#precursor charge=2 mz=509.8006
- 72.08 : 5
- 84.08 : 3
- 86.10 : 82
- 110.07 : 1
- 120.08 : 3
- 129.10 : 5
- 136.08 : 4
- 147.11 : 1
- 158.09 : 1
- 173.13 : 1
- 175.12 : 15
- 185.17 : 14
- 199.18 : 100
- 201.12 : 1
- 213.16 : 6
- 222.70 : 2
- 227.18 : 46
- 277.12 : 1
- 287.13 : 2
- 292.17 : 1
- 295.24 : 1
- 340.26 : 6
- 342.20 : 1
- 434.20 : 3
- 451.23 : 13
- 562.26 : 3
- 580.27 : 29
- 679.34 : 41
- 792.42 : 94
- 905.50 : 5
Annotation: 175.12 y1, 451.23 y3, 580.27 y4, 679.34 y5, 792.42 y6, 905.50 y7, 227.18 b2, 340.26 b3, 158.09 y1-17, 287.13 y2-17, 434.20 y3-17, 562.26 y4-18, 199.18 a2, 185.17 int LV-28, 213.16 int LV, 277.12 int EF, 342.20 int LVE, 72.08 immonium V, 86.10 immonium L/I, 120.08 immonium F
Match: LILVEFER (very high)
Mods: none | Elemental formula: C48H79N11O13 | Explained intensity: 96% | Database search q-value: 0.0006

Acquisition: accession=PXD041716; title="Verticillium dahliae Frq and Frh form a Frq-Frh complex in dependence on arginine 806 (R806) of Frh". Sampled organism(s): Verticillium dahliae JR2. The proteins underwent trypsin digestion. Instrument of acquisition: Q Exactive HF. Charge deconvolution was applied to those fragments whose charge was readable.